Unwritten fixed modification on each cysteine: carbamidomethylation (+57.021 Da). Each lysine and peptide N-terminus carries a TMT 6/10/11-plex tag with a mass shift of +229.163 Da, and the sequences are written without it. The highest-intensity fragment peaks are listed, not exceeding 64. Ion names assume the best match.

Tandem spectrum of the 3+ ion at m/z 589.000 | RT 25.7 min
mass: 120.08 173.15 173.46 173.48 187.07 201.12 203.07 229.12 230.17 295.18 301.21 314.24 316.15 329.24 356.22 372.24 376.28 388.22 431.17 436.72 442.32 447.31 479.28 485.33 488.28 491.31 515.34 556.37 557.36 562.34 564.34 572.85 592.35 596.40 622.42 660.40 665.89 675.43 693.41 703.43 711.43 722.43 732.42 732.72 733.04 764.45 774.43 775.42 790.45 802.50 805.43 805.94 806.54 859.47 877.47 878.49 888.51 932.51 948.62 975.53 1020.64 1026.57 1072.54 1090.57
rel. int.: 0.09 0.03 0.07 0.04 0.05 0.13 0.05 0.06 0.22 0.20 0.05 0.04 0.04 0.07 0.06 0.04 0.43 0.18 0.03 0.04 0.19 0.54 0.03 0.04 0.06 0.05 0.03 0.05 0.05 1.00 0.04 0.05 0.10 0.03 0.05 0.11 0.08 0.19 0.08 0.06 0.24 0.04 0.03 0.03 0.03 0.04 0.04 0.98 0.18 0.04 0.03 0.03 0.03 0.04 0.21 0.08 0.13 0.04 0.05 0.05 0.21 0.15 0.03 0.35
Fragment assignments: 376.28 = y(1), 447.31 = y(2), 562.34 = y(3), 675.43 = y(4), 790.45 = y(5), 329.24 = b(1), 442.32 = b(2), 660.40 = b(4), 775.42 = b(5), 888.51 = b(6), 975.53 = b(7), 1090.57 = b(8), 859.47 = y(6)-H2O, 596.40 = b(4)-CH4SO, 711.43 = b(5)-CH4SO, 1026.57 = b(8)-CH4SO, 187.07 = int(AD), 201.12 = int(IS), 203.07 = int(SD), 229.12 = int(DI), 316.15 = int(DIS), 431.17 = int(DISD), 230.17 = cleaved tag
What it could be:
1. VIM(+15.99)ADISDIDAK (99%)
Modifications: oxidation on M3 | Intensity explained: 67% | Cleavages seen: 10 of 11 | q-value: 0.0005 | Taxon: Chlamydomonas reinhardtii | Measured neutral mass: 1763.978 Da | Order not shown by the fragments: M3-A4

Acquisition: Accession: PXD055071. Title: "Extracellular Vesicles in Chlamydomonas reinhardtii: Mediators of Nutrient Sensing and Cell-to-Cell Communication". The sample analysed here came from Chlamydomonas reinhardtii. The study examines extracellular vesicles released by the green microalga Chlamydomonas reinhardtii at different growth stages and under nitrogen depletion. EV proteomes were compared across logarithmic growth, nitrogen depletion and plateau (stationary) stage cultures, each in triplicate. The sample: material: extracellular vesicles from culture medium. Protein cleavage by trypsin. Instrument = Orbitrap Fusion; fragmentation = HCD.